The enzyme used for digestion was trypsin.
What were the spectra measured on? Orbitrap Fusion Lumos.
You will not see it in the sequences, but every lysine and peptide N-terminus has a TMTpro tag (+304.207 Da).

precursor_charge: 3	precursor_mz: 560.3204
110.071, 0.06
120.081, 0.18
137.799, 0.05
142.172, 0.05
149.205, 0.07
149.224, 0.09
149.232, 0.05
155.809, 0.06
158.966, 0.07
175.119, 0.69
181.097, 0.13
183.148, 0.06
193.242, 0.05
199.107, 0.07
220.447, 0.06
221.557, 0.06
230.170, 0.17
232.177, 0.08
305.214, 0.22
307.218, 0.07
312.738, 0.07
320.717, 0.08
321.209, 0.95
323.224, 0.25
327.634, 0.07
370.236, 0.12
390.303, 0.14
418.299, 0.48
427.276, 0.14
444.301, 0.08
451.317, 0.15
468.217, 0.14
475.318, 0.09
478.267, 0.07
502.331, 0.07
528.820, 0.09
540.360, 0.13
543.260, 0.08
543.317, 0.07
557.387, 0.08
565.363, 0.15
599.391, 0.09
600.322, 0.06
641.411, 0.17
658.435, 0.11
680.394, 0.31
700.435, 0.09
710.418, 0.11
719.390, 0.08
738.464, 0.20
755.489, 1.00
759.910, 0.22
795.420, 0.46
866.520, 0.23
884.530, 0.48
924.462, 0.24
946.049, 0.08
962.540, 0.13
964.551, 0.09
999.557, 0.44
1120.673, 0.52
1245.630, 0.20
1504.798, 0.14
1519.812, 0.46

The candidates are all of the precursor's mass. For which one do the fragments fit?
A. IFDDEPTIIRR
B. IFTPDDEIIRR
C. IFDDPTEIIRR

The answer is A, IFDDEPTIIRR. Totals of matched b and y ions: 12 for A, 5 for B and 9 for C.

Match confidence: firm
Ions assigned:
- imm F, 120.081
- y1, 175.119
- internal-PT-H2O, 181.097
- internal-PT, 199.107
- cleaved tag, 305.214
- y5-H2O++, 320.717
- y5-NH3++, 321.209
- a1, 390.303
- b1, 418.299
- y3-NH3, 427.276
- y3, 444.301
- y4-NH3, 540.360
- y4, 557.387
- b2, 565.363
- y5-NH3, 641.411
- y5, 658.435
- b3, 680.394
- y6-NH3, 738.464
- y6, 755.489
- b4, 795.420
- y7-H2O, 866.520
- y7, 884.530
- b5, 924.462
- y8, 999.557